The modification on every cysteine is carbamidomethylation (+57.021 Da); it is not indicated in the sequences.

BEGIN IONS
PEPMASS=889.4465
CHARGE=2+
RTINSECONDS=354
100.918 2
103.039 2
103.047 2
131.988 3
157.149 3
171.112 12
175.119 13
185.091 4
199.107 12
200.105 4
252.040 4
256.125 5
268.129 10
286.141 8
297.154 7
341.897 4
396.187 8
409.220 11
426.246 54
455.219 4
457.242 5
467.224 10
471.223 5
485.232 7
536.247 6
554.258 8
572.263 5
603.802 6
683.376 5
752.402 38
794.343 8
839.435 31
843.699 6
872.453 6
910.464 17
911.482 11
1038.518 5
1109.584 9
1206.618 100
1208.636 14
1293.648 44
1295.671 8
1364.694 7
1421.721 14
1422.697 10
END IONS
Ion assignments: 1206.618: y13; 426.246: y4; 1293.648: y14; 752.402: y8; 839.435: y9; 910.464: y10; 1421.721: y16; 175.119: y1; 171.112: a2; 199.107: b2; 409.220: y4-NH3; 467.224: b6-H2O; 268.129: b3-H2O; 1109.584: y12; 396.187: b5-H2O; 554.258: b7-H2O; 286.141: b3; 1364.694: y15; 297.154: int PAQ; 485.232: b6; 457.242: a6; 1038.518: y11; 471.223: int PSAGAS; 572.263: b7; 185.091: int PS
Ranked matches:
* TPSAGASPAQASPAGTPPGR - confident
Modified residues: none; Chemical formula: C74H120N24O27; Precursor mass error: +1.7 ppm; Explained intensity: 80%; Bonds covered: 13 of 19; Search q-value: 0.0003; Observed mass: 1776.878 Da

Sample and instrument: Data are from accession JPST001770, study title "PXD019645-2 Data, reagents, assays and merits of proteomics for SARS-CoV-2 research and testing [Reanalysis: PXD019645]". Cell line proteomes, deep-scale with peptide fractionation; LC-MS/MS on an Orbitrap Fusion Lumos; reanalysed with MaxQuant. Proteins were digested with trypsin. Instrument for these spectra: Orbitrap Fusion Lumos.